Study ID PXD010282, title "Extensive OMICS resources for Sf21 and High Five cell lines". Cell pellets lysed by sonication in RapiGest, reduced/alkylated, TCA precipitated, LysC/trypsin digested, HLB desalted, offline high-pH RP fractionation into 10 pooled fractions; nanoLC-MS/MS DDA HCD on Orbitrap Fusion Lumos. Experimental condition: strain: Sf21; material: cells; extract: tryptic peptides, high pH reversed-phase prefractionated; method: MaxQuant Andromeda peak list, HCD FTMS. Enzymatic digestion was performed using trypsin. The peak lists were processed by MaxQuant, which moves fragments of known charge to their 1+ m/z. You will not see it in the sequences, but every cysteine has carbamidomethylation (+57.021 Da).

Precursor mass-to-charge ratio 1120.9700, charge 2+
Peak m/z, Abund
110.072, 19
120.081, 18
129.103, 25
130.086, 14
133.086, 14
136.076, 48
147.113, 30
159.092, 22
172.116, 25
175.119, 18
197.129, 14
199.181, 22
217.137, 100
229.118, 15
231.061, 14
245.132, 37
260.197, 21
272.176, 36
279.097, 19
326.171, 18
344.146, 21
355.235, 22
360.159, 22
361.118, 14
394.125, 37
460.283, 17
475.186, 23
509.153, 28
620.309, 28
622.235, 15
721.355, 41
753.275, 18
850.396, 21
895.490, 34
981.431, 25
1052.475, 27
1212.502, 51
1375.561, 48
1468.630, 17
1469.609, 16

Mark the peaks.
| m/z | ion |
|---|---|
| 147.113 | y1 |
| 260.197 | y2 |
| 620.309 | y5 |
| 721.355 | y6 |
| 850.396 | y7 |
| 981.431 | y8 |
| 1052.475 | y9 |
| 1212.502 | y10 |
| 1375.561 | y11 |
| 245.132 | b2 |
| 360.159 | b3 |
| 475.186 | b4 |
| 753.275 | b6 |
| 129.103 | y1-H2O |
| 130.086 | y1-NH3 |
| 217.137 | a2 |
| 229.118 | internal LD |
| 231.061 | internal DD |
| 279.097 | internal DY |
| 344.146 | internal LDD |
| 361.118 | internal CAE |
| 394.125 | internal DDY |
| 509.153 | internal DDYD |
| 136.076 | imm(Y) |

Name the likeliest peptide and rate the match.
MLDDYDLYCAMETCAELK
How sure: fairly high